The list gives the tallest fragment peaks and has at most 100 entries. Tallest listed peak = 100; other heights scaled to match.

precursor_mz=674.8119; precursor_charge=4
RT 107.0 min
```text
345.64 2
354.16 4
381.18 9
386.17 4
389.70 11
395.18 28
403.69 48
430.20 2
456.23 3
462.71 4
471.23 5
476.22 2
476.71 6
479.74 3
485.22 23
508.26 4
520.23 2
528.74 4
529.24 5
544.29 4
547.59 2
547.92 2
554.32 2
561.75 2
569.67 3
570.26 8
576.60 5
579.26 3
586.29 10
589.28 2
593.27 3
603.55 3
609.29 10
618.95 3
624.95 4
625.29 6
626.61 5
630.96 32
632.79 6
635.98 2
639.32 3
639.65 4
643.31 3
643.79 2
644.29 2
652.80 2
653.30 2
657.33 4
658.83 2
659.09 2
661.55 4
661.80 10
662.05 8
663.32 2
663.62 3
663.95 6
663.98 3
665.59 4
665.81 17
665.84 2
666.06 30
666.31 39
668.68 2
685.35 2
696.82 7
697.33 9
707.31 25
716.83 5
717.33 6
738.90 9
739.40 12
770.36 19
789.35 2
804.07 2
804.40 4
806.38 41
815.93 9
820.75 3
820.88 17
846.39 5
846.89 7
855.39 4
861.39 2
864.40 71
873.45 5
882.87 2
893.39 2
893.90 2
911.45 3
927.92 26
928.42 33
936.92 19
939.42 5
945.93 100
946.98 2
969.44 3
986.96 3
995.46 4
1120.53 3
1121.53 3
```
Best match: SRGEYNVYSTFQSHEPEFDYLK
Probability correct: 0.99
Mods: none | Molecular formula: C122H170N30O40 | Monoisotopic mass: 2695.2191 Da | Precursor mass error: -0.2 ppm | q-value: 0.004 | Neutral mass: 2695.218 Da | Cleavage: one end was not made by the enzyme | Order taken from the database: S1-E4, H14-E15, P16-E17, F18-K22
Fragment annotation:
945.93	y15^2
864.40	y14^2
403.69	b7^2
806.38	b7
630.96	y15^3
395.18	b7-NH3^2
707.31	b6
485.22	b8^2
770.36	y12^2
936.92	y15-H2O^2
820.88	y13^2
697.33	y11^2+i
570.26	b10-H2O^2
696.82	y11^2
632.79	y10^2
476.71	b8-NH3^2
717.33	b12^2+i
576.60	y14^3
529.24	b9^2+i
716.83	b12^2
528.74	b9^2
995.46	y16^2
354.16	b6^2
855.39	y14-H2O^2
593.27	b5
579.26	b10^2
986.96	y16-NH3^2
663.98	y16^3
969.44	b8
911.45	y7
456.23	y7^2
893.90	b15^2+i
476.22	b8-H2O^2
345.64	b6-NH3^2
589.28	y9^2
653.30	b11^2+i
430.20	b4
652.80	b11^2
644.29	b11-H2O^2+i
643.79	b11-H2O^2
547.92	y13^3+i
893.39	b15^2
520.23	b9-NH3^2
547.59	y13^3
685.35	y5
789.35	b7-NH3

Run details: Sample origin: Mus musculus. Conditions of this sample: material: hippocampal synaptosomes; treatment: DSSO cross-linking. The digestion used trypsin. Setup: LTQ Orbitrap, CID.